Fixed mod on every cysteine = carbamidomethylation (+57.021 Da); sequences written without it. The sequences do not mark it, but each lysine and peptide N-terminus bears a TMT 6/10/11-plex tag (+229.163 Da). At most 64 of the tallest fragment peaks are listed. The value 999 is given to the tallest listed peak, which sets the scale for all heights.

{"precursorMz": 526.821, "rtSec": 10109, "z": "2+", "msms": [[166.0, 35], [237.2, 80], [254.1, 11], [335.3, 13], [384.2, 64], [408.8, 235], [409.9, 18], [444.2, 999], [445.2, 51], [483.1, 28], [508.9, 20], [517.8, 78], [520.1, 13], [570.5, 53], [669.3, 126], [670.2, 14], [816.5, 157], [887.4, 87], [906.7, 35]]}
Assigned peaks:
816.5 → b6
669.3 → b5
887.4 → b7
237.2 → y2
517.8 → p-18^2
384.2 → y3
570.5 → b4
166.0 → y1
483.1 → y4
670.2 → b5 13C
Call: VAGIVFAF
Confidence in the match: 99%
Not ruled out: none close
Share of listed intensity explained: 34%
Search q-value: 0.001
Organism: Paratrimastix pyriformis
Neutral mass: 1051.627 Da

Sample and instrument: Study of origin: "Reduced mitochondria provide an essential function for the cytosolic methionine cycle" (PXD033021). The specimen is from Paratrimastix pyriformis. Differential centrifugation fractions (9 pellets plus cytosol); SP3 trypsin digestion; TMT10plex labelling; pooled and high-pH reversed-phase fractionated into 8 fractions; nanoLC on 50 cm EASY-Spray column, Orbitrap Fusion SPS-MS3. Sample details: material: cells; tmt channels: differential centrifugation subcellular fractions (LOPIT). The protein sample was treated with trypsin for digestion. Measured on Orbitrap Fusion (CID). Low-resolution MS/MS; allow 0.5 m/z on fragment masses.